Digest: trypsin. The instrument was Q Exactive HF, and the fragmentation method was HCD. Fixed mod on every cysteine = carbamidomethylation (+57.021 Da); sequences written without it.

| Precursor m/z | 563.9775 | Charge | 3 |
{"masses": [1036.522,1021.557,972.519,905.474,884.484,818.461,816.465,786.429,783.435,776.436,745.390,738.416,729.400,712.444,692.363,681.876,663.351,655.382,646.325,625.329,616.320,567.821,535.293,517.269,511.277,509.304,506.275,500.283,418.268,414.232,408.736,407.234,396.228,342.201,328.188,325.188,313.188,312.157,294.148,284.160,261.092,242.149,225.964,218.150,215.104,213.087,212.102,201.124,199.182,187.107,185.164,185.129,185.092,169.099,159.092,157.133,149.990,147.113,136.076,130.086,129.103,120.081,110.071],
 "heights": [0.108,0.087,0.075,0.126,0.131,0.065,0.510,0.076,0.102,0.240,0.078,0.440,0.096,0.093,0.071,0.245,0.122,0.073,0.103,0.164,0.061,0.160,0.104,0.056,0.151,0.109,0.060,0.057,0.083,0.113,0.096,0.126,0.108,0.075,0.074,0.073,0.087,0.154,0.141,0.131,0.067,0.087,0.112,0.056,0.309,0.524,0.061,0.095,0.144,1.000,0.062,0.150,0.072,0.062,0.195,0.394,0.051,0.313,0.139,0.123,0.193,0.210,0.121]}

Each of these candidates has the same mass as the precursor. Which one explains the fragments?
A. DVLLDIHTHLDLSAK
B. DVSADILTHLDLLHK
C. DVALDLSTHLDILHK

Option A. Totals of matched b and y ions: 13 for A, 4 for B and 4 for C.

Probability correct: 99%
Annotation: 187.107 a2+, 738.416 y13++, 147.113 y1+, 215.104 b2+, 681.876 y12++, 129.103 y1-H2O+, 625.329 y11++, 567.821 y10++, 511.277 y9++, 884.484 y8+, 130.086 y1-NH3+, 110.071 immonium H, 783.435 y7+, 729.400 y13-H2O++, 201.124 y2-NH3+, 1021.557 y9+, 418.268 y4+, 342.201 int LLD, 328.188 b3+, 616.320 y11-H2O++, 218.150 y2+